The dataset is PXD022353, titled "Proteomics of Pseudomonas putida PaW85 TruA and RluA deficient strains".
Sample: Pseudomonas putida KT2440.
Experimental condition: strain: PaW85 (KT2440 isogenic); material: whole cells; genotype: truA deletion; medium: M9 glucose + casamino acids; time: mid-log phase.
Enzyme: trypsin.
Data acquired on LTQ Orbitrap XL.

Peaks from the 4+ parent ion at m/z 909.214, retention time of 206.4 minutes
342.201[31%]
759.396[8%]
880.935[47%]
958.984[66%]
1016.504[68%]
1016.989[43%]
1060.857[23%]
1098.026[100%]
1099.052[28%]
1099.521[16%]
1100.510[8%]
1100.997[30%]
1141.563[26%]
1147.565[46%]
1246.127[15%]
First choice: VLELTDGKKC[+57.0215]PVVYDGVGADTWLTSLDC[+57.0215]LRPR
Reliability: low, 60%
Not ruled out: something else (low, 40%)
Measured neutral mass: 3632.827 Da
Ion assignments: {"342.201": "b3", "759.396": "y12++", "880.935": "y15++", "958.984": "y17++", "1016.504": "y18++", "1098.026": "y19++", "1147.565": "y20++"}